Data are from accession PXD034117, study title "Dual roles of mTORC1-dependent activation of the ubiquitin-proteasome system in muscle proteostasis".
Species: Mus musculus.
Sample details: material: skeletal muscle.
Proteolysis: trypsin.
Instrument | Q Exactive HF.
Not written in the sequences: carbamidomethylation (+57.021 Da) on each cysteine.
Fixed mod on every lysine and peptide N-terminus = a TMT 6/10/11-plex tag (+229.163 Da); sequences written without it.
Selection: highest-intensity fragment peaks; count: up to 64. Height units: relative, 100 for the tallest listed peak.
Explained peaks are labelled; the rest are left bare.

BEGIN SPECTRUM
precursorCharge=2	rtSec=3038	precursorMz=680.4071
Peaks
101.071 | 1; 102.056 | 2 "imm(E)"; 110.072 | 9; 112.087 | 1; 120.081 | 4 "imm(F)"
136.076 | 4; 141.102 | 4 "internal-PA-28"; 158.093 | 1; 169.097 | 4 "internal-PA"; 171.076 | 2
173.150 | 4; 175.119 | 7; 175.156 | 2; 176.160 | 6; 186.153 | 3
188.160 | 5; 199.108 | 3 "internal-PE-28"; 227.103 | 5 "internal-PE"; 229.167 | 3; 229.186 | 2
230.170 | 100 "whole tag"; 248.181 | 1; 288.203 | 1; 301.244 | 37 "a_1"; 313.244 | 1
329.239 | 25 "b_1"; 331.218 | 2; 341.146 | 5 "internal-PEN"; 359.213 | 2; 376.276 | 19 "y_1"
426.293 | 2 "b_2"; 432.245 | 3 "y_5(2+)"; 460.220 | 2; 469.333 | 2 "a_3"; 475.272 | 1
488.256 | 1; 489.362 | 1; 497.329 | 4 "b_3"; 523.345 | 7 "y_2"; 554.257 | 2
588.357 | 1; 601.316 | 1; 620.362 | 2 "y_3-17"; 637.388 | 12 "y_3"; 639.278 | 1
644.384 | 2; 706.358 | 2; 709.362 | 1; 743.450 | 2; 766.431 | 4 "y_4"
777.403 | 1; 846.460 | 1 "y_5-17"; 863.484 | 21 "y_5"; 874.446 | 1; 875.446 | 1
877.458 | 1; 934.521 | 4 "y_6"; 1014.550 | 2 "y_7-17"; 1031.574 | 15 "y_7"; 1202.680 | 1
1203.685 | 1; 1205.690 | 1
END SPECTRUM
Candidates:
* VPAPENFK, probability 99%
Chemical formula: C58[13C]8H104N12[15N]2O16
Theoretical neutral mass: 1358.7964 Da
Precursor mass error: +2.4 ppm
Share of listed intensity explained: 78%
Bonds covered: 7 of 7
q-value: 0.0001
From protein: Obscurin (Obscn, A2AAJ9)
Measured neutral mass: 1358.800 Da